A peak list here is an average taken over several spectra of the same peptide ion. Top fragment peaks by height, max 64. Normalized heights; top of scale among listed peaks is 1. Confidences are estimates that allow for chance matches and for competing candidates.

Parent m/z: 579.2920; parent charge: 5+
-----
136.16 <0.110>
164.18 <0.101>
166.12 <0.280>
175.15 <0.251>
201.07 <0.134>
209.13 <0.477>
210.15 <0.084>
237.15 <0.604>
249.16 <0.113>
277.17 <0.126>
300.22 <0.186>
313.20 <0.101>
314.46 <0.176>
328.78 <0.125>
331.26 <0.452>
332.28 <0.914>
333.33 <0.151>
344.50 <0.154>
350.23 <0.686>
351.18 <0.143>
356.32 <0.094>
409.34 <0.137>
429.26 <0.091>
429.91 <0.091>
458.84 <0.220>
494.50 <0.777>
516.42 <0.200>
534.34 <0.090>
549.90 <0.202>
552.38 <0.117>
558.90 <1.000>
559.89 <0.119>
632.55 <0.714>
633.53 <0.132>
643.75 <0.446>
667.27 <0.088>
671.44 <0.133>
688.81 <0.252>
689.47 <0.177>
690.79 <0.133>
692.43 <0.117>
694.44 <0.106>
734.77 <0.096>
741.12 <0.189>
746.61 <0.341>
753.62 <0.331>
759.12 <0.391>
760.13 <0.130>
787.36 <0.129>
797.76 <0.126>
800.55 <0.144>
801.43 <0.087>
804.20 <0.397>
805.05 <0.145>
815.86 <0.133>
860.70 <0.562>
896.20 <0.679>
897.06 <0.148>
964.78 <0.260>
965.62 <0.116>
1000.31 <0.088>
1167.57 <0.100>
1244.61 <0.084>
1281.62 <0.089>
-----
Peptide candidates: {"HVLPSTGMAAHALDDLFEAVELEDRR": 0.99}
Modifications: none
Chemical formula: C125H198N36O41S
Monoisotopic mass: 2891.4236 Da
Annotated peaks: 558.90 [y9++]; 332.28 [b3-H2O]; 494.50 [y8++]; 632.55 [y10++]; 350.23 [b3]; 896.20 [y15++]; 237.15 [b2]; 860.70 [y14++]; 209.13 [a2]; 331.26 [y2]; 643.75 [b13++ or y16+++]; 804.20 [y13++]; 759.12 [b15++]; 746.61 [y12++]; 753.62 [y20+++]; 166.12 [y2++]; 964.78 [y16++]; 175.15 [y1]; 458.84 [y7++]; 516.42 [b5-H2O]; 351.18 [b3 M+1]; 409.34 [y6++]; 690.79 [y18+++]; 787.36 [y21+++]; 692.43 [b7]; 313.20 [y2-H2O]; 429.26 [b4-H2O or y3-NH3]; 429.91 [b13+++]; 534.34 [b5]; 1281.62 [b24++]; 667.27 [y17+++]; 1000.31 [y17++]

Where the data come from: Species of origin: Zea mays. Frag. method: HCD. Fragment tolerance: 0.5 m/z.